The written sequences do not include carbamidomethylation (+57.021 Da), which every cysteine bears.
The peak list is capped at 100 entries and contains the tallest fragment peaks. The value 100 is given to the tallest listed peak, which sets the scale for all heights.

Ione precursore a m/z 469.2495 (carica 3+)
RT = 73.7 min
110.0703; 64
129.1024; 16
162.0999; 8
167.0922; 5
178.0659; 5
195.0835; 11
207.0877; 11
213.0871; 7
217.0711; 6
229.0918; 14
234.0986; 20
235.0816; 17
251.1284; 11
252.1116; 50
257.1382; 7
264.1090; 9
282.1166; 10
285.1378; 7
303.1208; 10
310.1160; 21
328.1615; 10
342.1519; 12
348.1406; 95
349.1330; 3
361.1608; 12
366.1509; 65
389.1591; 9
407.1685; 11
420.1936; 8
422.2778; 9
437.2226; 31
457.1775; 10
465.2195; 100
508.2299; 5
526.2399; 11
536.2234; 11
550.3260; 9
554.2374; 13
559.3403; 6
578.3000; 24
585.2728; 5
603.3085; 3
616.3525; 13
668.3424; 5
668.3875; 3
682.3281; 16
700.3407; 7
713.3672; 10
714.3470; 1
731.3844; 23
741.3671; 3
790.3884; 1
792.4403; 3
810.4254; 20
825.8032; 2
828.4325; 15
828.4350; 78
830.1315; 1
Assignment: HNNVIPN(deam)GHFKK
Chance of being right: 99%
Modified residues: deamidation on N7; Formula: C63H96N20O17; Bonds covered: 8 of 11; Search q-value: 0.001; Observed mass: 1404.727 Da; Residues whose order the peaks leave open: H1-N2, F10-K12
Peak annotations:
m/z 422.2778: y3
m/z 559.3403: y4
m/z 616.3525: y5
m/z 731.3844: y6
m/z 828.4350: y7
m/z 252.1116: b2
m/z 366.1509: b3
m/z 465.2195: b4
m/z 578.3000: b5
m/z 790.3884: b7
m/z 129.1024: y1-H2O
m/z 714.3470: y6-NH3
m/z 234.0986: b2-H2O
m/z 235.0816: b2-NH3
m/z 348.1406: b3-H2O
m/z 437.2226: a4
m/z 213.0871: internal PN(deam)
m/z 229.0918: internal NN
m/z 310.1160: internal N(deam)GH
m/z 328.1615: internal NNV
m/z 407.1685: internal PN(deam)GH
m/z 554.2374: internal PN(deam)GHF
m/z 682.3281: internal PN(deam)GHFK
m/z 110.0703: imm(H)

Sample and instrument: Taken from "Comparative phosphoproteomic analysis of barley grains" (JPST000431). Sample conditions: organism: Hordeum vulgare; material: seed embryo; extract: phosphopeptide enrichment (HAMMOC). The digest was prepared with trypsin. Source instrument: TripleTOF 5600.